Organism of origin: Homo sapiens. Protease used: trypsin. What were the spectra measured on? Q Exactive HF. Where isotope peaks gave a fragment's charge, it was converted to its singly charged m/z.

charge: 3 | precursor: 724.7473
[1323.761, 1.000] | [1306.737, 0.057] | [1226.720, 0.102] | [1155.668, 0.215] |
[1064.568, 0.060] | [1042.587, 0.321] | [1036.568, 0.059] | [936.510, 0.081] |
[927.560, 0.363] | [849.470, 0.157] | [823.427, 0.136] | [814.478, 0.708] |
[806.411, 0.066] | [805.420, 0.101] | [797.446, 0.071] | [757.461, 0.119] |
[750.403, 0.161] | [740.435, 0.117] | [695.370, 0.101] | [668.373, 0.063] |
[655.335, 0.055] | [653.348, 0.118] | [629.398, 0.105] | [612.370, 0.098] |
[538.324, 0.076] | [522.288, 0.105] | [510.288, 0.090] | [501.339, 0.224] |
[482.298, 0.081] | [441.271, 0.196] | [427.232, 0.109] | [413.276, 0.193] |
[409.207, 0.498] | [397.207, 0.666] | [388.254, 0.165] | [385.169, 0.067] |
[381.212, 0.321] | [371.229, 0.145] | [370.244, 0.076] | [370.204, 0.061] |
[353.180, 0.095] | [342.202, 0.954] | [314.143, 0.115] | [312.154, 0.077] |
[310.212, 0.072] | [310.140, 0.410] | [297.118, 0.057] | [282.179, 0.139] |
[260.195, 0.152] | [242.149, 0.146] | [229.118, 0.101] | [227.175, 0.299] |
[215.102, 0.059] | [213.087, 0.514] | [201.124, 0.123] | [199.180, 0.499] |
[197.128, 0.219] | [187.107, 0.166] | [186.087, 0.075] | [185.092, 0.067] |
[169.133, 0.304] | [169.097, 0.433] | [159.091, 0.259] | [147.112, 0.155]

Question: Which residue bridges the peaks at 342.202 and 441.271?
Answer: The gap equals 99.069 and corresponds to valine (V), which has a residue mass of 99.068.

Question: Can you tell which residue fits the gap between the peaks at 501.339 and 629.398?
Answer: The separation is 128.059, consistent with glutamine (Q) at residue mass 128.059.

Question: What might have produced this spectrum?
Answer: LIDVPDPVPALDLGQQLQLK, high, 99%

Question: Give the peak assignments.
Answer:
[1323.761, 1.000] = y12 | [1306.737, 0.057] = y12-NH3 | [1226.720, 0.102] = y11 | [1155.668, 0.215] = y10 |
[1064.568, 0.060] = ? | [1042.587, 0.321] = y9 | [1036.568, 0.059] = ? | [936.510, 0.081] = ? |
[927.560, 0.363] = y8 | [849.470, 0.157] = b8 | [823.427, 0.136] = ? | [814.478, 0.708] = y7 |
[806.411, 0.066] = ? | [805.420, 0.101] = ? | [797.446, 0.071] = y7-NH3 | [757.461, 0.119] = y6 |
[750.403, 0.161] = b7 | [740.435, 0.117] = y6-NH3 | [695.370, 0.101] = ? | [668.373, 0.063] = ? |
[655.335, 0.055] = ? | [653.348, 0.118] = b6 | [629.398, 0.105] = y5 | [612.370, 0.098] = y5-NH3 |
[538.324, 0.076] = b5 | [522.288, 0.105] = ? | [510.288, 0.090] = PALDL internal | [501.339, 0.224] = y4 |
[482.298, 0.081] = ? | [441.271, 0.196] = b4 | [427.232, 0.109] = LGQQ internal | [413.276, 0.193] = a4 |
[409.207, 0.498] = VPDP internal | [397.207, 0.666] = PALD internal | [388.254, 0.165] = y3 | [385.169, 0.067] = ? |
[381.212, 0.321] = ? | [371.229, 0.145] = y3-NH3 | [370.244, 0.076] = y3-H2O | [370.204, 0.061] = ? |
[353.180, 0.095] = ? | [342.202, 0.954] = b3 | [314.143, 0.115] = GQQ internal | [312.154, 0.077] = DVP internal |
[310.212, 0.072] = ? | [310.140, 0.410] = PDP internal | [297.118, 0.057] = ? | [282.179, 0.139] = PAL internal |
[260.195, 0.152] = y2 | [242.149, 0.146] = QL internal | [229.118, 0.101] = ID internal | [227.175, 0.299] = b2 |
[215.102, 0.059] = DV internal | [213.087, 0.514] = PD internal | [201.124, 0.123] = ID-CO internal | [199.180, 0.499] = a2 |
[197.128, 0.219] = VP internal | [187.107, 0.166] = DV-CO internal | [186.087, 0.075] = GQ internal | [185.092, 0.067] = PD-CO internal |
[169.133, 0.304] = VP-CO internal | [169.097, 0.433] = PA internal | [159.091, 0.259] = ? | [147.112, 0.155] = y1

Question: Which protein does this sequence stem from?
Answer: Homeobox protein cut-like 1 (CUX1, P39880), residues 85 to 104.